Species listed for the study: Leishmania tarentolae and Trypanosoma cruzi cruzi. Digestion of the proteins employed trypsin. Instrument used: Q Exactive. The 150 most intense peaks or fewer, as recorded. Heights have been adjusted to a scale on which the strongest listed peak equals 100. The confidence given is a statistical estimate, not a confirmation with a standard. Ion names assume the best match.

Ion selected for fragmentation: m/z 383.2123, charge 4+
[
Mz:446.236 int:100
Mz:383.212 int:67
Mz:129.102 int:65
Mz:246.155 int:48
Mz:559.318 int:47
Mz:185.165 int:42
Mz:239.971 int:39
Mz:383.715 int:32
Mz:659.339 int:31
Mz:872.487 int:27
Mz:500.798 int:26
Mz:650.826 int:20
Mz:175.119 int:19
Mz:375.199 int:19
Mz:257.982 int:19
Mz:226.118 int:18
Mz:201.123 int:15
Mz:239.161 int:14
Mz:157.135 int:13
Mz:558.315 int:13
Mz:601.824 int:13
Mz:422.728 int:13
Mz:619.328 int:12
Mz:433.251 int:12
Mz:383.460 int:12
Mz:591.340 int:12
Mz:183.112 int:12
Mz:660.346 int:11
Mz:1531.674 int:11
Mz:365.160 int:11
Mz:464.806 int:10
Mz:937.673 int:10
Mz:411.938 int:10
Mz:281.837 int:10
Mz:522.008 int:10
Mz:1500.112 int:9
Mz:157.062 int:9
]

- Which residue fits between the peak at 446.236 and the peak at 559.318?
  Observed 113.082, residue mass 113.084, matched to leucine or isoleucine (L/I).

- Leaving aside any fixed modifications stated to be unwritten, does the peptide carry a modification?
  Modifications to report: none.

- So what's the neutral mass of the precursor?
  Subtract 1.00728 from the m/z and multiply the result by 4: 1528.820 Da.

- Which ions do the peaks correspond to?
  [(175.12, "y1 +R"), (246.16, "y2 +A"), (375.20, "y3 +E"), (446.24, "y4 +A"), (559.32, "y5 +L"), (872.49, "y8 +ANK"), (500.80, "y9++ +K"), (558.32, "y10++ +D"), (601.82, "y11++ +S"), (659.34, "y12++ +D"), (650.83, "y12-NH3++"), (185.17, "a2"), (383.21, "parent++++"), (383.46, "parent++++ isotope")]

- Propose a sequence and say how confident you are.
  VLDSDKANKLAEAR (confidence 0.99)

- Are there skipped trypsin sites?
  Cleavage did not occur after K6 and K9; the total is 2.

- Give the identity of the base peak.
  m/z: 446.236 | Ion: y4 | Description: the last 4 residues (AEAR), charge 1+

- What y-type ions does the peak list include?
  y1, y2, y3, y4, y5, y8, y9, y10, y11 and y12.

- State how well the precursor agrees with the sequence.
  Theory gives m/z 383.2125; the error is then -0.5 ppm.